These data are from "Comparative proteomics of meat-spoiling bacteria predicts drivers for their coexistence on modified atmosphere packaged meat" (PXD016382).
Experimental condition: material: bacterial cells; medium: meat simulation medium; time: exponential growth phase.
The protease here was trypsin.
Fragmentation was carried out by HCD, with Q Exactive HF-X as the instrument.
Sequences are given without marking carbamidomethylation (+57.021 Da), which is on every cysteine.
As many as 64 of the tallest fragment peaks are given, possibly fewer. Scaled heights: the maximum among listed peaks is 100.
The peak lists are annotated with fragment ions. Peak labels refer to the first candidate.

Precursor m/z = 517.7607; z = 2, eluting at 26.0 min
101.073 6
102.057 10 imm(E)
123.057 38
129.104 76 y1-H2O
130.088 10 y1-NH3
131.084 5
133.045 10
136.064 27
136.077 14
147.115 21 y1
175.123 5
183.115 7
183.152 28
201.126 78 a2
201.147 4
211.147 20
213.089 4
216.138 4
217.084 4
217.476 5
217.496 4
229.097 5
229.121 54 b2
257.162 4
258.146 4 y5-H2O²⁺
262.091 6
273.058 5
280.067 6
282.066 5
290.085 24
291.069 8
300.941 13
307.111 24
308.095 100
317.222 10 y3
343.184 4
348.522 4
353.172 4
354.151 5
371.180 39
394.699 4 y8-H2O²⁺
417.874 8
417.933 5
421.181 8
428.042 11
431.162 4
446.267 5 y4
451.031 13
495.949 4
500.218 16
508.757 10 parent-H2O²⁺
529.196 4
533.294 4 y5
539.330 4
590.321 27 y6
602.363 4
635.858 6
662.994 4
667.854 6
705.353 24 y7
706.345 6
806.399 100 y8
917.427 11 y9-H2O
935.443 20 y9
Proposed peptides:
1. VETN(+0.98)GSEGIK - near certain, 99%
Modified residues: deamidation on N4
Elemental formula: C42H71N11O19
Precursor error: +13.6 ppm
Matched intensity: 46%
Species: Carnobacterium maltaromaticum
Order taken from the database: G8-I9